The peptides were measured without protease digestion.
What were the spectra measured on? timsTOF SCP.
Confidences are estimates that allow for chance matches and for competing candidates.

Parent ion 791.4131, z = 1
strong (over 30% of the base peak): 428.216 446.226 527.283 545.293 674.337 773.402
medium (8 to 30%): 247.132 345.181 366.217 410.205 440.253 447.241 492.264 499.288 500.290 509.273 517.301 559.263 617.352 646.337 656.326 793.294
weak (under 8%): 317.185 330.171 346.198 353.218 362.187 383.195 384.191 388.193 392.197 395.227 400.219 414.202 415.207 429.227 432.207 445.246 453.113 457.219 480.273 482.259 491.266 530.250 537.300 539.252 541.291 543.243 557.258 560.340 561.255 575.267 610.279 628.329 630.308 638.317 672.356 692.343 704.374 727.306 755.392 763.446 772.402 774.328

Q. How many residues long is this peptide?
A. 8 residues.

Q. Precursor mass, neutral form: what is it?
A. Evaluating 1 × (m/z − 1.00728) gives 790.406 Da.

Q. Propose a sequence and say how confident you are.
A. SSGLTVEV
Certainty: confident, 99%
Other contenders: none close

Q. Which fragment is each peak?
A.
  247.132 y2
  346.198 y3
  447.241 y4
  560.340 y5
  617.352 y6
  704.374 y7
  345.181 b4
  446.226 b5
  545.293 b6
  674.337 b7
  429.227 y4-H2O
  428.216 b5-H2O
  527.283 b6-H2O
  656.326 b7-H2O
  317.185 a4
  517.301 a6
  646.337 a7
  773.402 prec-H2O
  330.171 internal TVE